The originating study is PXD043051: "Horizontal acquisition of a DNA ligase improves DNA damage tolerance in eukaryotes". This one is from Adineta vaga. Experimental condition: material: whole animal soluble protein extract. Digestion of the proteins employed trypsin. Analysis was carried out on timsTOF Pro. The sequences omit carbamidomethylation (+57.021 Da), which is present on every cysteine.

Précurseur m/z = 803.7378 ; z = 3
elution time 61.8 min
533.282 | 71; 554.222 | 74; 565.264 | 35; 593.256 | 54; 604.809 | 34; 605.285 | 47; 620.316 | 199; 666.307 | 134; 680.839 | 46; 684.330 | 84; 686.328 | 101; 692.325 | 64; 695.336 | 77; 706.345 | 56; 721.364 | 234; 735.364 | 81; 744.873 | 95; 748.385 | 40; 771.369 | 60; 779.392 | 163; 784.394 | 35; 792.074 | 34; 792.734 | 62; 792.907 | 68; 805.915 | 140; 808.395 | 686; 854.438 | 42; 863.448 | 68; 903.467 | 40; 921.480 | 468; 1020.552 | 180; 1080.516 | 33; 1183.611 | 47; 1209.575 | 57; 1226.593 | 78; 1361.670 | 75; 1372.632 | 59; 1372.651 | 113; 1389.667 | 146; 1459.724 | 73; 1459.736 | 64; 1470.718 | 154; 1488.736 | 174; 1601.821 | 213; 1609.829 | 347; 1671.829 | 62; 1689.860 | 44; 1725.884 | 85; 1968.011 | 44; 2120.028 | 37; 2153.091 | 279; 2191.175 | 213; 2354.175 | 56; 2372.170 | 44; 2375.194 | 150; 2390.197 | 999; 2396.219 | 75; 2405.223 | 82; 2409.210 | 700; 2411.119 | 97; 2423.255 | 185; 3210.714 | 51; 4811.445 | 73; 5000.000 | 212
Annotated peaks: {"533.282": "y4", "620.316": "y5 +S", "721.364": "y6 +T", "808.395": "y7 +S", "921.480": "y8 +L", "1020.552": "y9 +V", "1183.611": "y10 +Y", "1725.884": "y15", "863.448": "y15^2+", "1968.011": "y17 +EL", "2153.091": "y19 +GQ", "684.330": "b6", "854.438": "b8 +LG", "1226.593": "b11 +KDE", "1389.667": "b12 +Y", "695.336": "b12^2+", "1488.736": "b13 +V", "744.873": "b13^2+", "1601.821": "b14 +L", "903.467": "y8-H2O", "554.222": "b5-NH3", "1209.575": "b11-NH3", "1372.632": "b12-NH3", "686.328": "b12-H2O^2+", "1470.718": "b13-H2O", "792.907": "b14-NH3^2+", "1671.829": "b15-NH3", "2120.028": "b19-H2O", "1361.670": "a12", "2409.210": "p"}
Possible peptides:
#1 QQGQELLGKDEYVLSTSNFPR 0.99
PTMs: none; Elemental formula: C105H165N29O36; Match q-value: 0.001; Neutral mass: 2408.192 Da; Order taken from the database: G3-Q4, E5-L6, L7-G8, K9-E11, N18-R21